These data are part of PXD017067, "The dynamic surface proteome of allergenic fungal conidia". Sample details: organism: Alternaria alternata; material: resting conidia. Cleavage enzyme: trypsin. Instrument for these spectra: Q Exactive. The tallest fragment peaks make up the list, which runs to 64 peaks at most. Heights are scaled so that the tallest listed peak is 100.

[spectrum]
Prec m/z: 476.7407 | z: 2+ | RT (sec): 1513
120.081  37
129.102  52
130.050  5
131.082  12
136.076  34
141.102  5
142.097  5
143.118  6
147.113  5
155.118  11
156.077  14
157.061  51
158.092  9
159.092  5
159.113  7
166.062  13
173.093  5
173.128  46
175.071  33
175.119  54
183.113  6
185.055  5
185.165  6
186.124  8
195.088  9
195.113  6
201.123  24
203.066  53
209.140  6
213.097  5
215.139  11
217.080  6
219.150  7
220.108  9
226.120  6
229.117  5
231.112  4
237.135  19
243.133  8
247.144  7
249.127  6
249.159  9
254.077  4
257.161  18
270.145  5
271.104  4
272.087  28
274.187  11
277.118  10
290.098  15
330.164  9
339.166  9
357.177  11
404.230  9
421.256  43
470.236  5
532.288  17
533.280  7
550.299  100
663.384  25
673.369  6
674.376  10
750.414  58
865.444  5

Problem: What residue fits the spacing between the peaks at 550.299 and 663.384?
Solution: The observed gap, 113.085, agrees with the residue mass of leucine or isoleucine (L/I), 113.084.

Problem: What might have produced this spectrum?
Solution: SSDLIDFR
Certainty: 0.98
Other candidates: nothing close

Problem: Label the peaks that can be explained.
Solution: y4 at 550.299, y1 at 175.119, b2-H2O at 157.061, imm(F) at 120.081, b2 at 175.071, b3-H2O at 272.087, y5 at 663.384, y4-H2O at 532.288, b3 at 290.098, y1-NH3 at 158.092, y7 at 865.444

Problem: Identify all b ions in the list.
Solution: b2 and b3.

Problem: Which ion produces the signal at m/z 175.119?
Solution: Peak at m/z 175.119, assigned y1: the last residue (R), charge 1+.

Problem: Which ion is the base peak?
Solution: The annotation at m/z 550.299 is y4, which stands for the last 4 residues (IDFR), charge 1+.

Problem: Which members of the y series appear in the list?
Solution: y1, y4, y5 and y7.